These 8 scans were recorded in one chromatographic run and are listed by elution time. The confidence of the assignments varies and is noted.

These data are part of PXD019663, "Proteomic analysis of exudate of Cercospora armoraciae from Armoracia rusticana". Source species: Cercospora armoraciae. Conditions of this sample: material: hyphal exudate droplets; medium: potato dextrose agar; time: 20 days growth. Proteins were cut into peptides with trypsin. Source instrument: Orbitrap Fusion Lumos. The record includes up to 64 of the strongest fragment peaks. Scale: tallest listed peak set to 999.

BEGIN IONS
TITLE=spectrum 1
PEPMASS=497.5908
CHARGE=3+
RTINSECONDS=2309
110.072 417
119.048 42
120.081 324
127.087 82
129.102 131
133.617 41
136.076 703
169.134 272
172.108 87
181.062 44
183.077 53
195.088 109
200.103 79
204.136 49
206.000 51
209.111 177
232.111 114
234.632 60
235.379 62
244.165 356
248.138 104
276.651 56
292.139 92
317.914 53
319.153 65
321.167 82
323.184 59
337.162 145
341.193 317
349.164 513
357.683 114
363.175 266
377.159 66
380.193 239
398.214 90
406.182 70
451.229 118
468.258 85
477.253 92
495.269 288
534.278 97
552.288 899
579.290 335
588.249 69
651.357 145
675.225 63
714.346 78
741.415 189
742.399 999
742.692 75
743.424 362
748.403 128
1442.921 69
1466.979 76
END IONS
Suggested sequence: LEHAQYPVGPGHGK selected as M+1
Probability correct: 99%
Other possibilities: none
Modified residues: none
Ion assignments:
- imm. H, 110.072
- y1-H2O, 129.102
- imm. Y, 136.076
- y2, 204.136
- y5++, 248.138
- y6++, 276.651
- internal PGH, 292.139
- y3-H2O, 323.184
- internal HAQ, 337.162
- y3, 341.193
- internal GPGH, 349.164
- b3, 380.193
- y4, 398.214
- b4, 451.229
- y5, 495.269
- y6, 552.288
- b5, 579.290
- y7, 651.357
- y8, 748.403

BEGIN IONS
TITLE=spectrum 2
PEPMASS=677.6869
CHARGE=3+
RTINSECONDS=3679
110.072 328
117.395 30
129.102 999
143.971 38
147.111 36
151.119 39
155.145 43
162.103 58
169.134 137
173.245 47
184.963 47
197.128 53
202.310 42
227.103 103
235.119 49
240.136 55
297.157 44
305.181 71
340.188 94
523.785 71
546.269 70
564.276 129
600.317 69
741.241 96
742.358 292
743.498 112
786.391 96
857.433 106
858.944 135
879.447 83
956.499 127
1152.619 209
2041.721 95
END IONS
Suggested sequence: GEKPEISHPVVAWASHTGK selected as M+1
Probability correct: 90%
Other possibilities: none
Modified residues: none
Ion assignments:
- imm. H, 110.072
- y1-H2O, 129.102
- y1, 147.111
- b3-H2O, 297.157
- y3, 305.181
- internal PEI, 340.188
- internal PEISH, 564.276
- y6, 600.317
- y7, 786.391
- y8, 857.433
- y9, 956.499
- y11, 1152.619

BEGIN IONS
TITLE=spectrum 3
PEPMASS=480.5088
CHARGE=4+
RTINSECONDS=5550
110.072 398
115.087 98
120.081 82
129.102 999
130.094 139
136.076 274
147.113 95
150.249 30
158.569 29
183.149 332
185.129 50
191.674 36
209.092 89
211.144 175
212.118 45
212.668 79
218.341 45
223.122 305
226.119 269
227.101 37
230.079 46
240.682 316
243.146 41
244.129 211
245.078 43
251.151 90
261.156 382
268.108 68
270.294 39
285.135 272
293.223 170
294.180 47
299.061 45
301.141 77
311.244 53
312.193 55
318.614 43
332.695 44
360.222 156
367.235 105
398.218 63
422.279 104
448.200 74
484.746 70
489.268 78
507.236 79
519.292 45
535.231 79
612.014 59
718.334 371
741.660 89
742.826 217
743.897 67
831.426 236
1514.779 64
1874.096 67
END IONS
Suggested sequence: LKPLTSYFHLGGDEVNK selected as M+1
Probability correct: 90%
Other possibilities: none
Modified residues: none
Ion assignments:
- imm. H, 110.072
- imm. F, 120.081
- y1-H2O, 129.102
- imm. Y, 136.076
- y1, 147.113
- internal GGD, 230.079
- y2-H2O, 243.146
- y2-NH3, 244.129
- y2, 261.156
- a3, 311.244
- b6-NH3++, 312.193
- y3, 360.222
- internal FHL, 398.218
- internal YFH, 448.200
- y9++, 484.746
- y4, 489.268
- internal SYFH, 535.231
- y7, 718.334
- y8, 831.426

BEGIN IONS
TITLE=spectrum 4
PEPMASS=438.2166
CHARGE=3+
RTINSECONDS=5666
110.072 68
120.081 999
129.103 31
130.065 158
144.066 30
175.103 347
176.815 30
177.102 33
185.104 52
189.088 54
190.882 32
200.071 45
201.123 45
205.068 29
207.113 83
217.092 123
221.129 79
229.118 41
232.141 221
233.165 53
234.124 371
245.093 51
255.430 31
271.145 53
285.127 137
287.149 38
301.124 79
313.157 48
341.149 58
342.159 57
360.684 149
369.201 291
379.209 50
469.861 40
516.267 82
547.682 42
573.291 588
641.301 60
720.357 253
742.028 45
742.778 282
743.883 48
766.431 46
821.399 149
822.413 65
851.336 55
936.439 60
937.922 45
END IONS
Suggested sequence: NFIDTFGFHGR selected as M+2
Probability correct: 99%
Other possibilities: none
Modified residues: none
Ion assignments:
- imm. H, 110.072
- imm. F, 120.081
- y3++, 185.104
- internal ID-CO, 201.123
- internal ID, 229.118
- y2, 232.141
- a2, 234.124
- b2-NH3, 245.093
- y5++, 287.149
- internal GFH, 342.159
- y6++, 360.684
- y3, 369.201
- y4, 516.267
- y5, 573.291
- y6, 720.357
- y7, 821.399
- y8, 936.439

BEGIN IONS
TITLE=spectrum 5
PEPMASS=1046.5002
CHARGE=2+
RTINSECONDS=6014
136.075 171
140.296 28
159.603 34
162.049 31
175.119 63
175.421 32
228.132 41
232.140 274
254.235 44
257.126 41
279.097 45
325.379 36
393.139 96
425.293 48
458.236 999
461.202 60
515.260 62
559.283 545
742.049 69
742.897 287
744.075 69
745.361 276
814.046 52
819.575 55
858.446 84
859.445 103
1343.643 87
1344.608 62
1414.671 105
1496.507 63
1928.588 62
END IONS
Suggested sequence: AVYDNLAN(+0.98)EDKLWTPEGR
Probability correct: 45%
Other possibilities: AVYDN(+0.98)LANEDKLWTPEGR - 40%
Ion assignments (top candidate):
- imm. Y, 136.075
- y1, 175.119
- internal NL, 228.132
- y2, 232.140
- internal YD, 279.097
- internal YDN, 393.139
- y4, 458.236
- y5, 559.283
- y6, 745.361
- y7, 858.446

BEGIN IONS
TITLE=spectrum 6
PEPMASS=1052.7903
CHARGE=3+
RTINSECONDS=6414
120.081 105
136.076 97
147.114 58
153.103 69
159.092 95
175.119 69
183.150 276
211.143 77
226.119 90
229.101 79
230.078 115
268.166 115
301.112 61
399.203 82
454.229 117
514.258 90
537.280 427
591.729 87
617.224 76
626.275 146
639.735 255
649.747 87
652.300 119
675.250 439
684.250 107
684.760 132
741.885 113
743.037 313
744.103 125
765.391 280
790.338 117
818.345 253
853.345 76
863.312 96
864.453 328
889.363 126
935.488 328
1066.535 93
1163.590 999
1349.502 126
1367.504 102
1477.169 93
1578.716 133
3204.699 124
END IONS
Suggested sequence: N(+0.98)NAWGHHAC(+57.02)C(+57.02)SAPIGADGDPMAVLDTNFR selected as M+1
Probability correct: 60%
Other possibilities: NN(+0.98)AWGHHAC(+57.02)C(+57.02)SAPIGADGDPMAVLDTNFR selected as M+1 - 30%
Ion assignments (top candidate):
- imm. F, 120.081
- imm. W, 159.092
- y1, 175.119
- internal PI-CO, 183.150
- internal PI, 211.143
- internal PM, 229.101
- b2, 230.078
- internal PIG, 268.166
- b3, 301.112
- internal PMAV, 399.203
- internal PIGAD, 454.229
- y4, 537.280
- b11-H2O++, 639.735
- y5, 652.300
- b12-H2O++, 675.250
- b12++, 684.250
- y6, 765.391
- a7, 790.338
- b7, 818.345
- b16++, 853.345
- y7, 864.453
- b8, 889.363
- y8, 935.488
- y9, 1066.535
- y10, 1163.590
- b12-H2O, 1349.502
- b12, 1367.504
- y15, 1578.716

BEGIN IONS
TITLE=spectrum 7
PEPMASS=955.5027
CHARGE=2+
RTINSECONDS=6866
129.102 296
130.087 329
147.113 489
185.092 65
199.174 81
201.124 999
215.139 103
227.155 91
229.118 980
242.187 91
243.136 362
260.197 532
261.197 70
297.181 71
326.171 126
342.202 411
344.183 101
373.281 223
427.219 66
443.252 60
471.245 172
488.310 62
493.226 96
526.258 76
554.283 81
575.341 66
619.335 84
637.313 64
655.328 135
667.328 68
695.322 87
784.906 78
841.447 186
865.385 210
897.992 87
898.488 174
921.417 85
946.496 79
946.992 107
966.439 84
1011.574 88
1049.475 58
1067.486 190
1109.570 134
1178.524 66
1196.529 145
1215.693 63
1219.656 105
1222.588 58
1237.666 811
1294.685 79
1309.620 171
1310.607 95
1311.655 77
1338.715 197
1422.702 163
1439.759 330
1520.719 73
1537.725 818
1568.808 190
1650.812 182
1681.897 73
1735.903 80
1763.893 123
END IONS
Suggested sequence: DILETTPELSTLSDILK with a sodium ion in place of a proton (+21.982 Da); the site is not settled
Probability correct: 90%
Other possibilities: none
Ion assignments:
- y1-H2O, 129.102
- y1-NH3, 130.087
- y1, 147.113
- a2, 201.124
- internal TL, 215.139
- b2, 229.118
- y2-H2O, 242.187
- internal LE, 243.136
- y2, 260.197
- internal LET-H2O, 326.171
- b3, 342.202
- internal LET, 344.183
- y3, 373.281
- a4, 443.252
- b4, 471.245
- y4, 488.310
- b5-H2O, 554.283
- y5, 575.341
- y11++, 619.335
- b6-H2O, 655.328
- y14++, 784.906
- y15++, 841.447
- y16++, 897.992
- y16++ M+1, 898.488
- b8, 921.417
- precursor-H2O++, 946.496
- precursor-NH3++, 946.992
- y11-H2O, 1219.656
- b11, 1222.588
- y11, 1237.666
- y12, 1338.715
- b13, 1422.702
- y13, 1439.759
- b14, 1537.725
- y14, 1568.808
- b15, 1650.812
- y15, 1681.897
- a16, 1735.903
- b16, 1763.893

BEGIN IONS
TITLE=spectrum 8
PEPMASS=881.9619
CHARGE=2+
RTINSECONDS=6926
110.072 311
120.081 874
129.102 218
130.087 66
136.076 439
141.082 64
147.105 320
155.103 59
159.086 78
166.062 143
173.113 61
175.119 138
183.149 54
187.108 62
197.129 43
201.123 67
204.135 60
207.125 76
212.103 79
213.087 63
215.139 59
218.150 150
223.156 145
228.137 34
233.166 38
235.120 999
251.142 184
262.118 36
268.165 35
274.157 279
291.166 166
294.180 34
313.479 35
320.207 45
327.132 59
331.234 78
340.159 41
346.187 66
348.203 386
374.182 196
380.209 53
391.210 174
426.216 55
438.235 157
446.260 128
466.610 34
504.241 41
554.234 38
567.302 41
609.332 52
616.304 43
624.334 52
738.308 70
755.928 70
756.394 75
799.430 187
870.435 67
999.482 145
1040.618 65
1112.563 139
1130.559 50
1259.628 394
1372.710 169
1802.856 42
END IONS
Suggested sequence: (+43.01)-LPHIFLENFYDLAK
Probability correct: 85%
Other possibilities: none
Modified residues: carbamylation on the N-terminus
Ion assignments:
- imm. H, 110.072
- imm. F, 120.081
- a1, 129.102
- y1-NH3, 130.087
- imm. Y, 136.076
- y2-NH3, 201.123
- internal PH-CO, 207.125
- y2, 218.150
- internal PH, 235.120
- internal NF, 262.118
- y3, 331.234
- internal PHI, 348.203
- b3, 391.210
- y4, 446.260
- y6, 756.394
- y7, 870.435
- y8, 999.482
- y9, 1112.563
- y10, 1259.628
- y11, 1372.710